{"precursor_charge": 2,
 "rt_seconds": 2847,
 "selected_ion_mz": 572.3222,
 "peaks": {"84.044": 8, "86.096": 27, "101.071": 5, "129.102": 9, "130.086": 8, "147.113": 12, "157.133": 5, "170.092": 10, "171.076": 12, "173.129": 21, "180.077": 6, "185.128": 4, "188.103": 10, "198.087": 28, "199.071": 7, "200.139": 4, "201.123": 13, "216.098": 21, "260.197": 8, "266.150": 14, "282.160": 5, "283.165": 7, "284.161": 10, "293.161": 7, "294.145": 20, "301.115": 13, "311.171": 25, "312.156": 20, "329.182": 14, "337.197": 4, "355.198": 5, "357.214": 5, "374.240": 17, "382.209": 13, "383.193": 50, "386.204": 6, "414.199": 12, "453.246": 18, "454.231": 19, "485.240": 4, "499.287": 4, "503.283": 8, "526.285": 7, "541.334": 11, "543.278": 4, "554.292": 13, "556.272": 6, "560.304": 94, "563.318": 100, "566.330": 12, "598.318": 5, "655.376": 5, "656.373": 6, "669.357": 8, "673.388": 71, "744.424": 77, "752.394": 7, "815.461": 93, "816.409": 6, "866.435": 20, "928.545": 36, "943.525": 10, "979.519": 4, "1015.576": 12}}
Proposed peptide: QSIAAIGENIK, 99%
Modified residues: none
Monoisotopic mass: 1142.6295 Da
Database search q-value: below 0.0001
Source protein: Elongation factor Ts, mitochondrial (EFTS, A0A9D4YQ80)
Position in protein: 1013-1023
Protein's organism: Pisum sativum
Fragment matches: 147.11 -> y1, 260.20 -> y2, 374.24 -> y3, 503.28 -> y4, 560.30 -> y5, 673.39 -> y6, 337.20 -> y6++, 744.42 -> y7, 815.46 -> y8, 928.55 -> y9, 1015.58 -> y10, 216.10 -> b2, 329.18 -> b3, 129.10 -> y1-H2O, 130.09 -> y1-NH3, 357.21 -> y3-NH3, 543.28 -> y5-NH3, 655.38 -> y6-H2O, 499.29 -> y10-H2O++, 198.09 -> b2-H2O, 199.07 -> b2-NH3, 311.17 -> b3-H2O, 312.16 -> b3-NH3, 382.21 -> b4-H2O, 383.19 -> b4-NH3, 453.25 -> b5-H2O, 454.23 -> b5-NH3, 566.33 -> b6-H2O, 752.39 -> b8-H2O, 866.44 -> b9-H2O, 979.52 -> b10-H2O, 101.07 -> a1, 188.10 -> a2, 563.32 -> precursor-H2O++, 157.13 -> int IA-CO, 173.13 -> int SI-CO, 185.13 -> int IA, 201.12 -> int SI, 301.12 -> int GEN, 414.20 -> int IGEN, 84.04 -> Imm-E-H2O, 86.10 -> Imm-L/I

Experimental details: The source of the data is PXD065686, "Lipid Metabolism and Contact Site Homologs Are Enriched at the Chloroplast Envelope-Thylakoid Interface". Sample origin: Lathyrus oleraceus. Conditions of this sample: material: chloroplast membrane fraction; extract: sucrose gradient membrane fraction, in-gel tryptic digest. Digestion of the proteins employed trypsin. Analysis was carried out on Orbitrap Eclipse.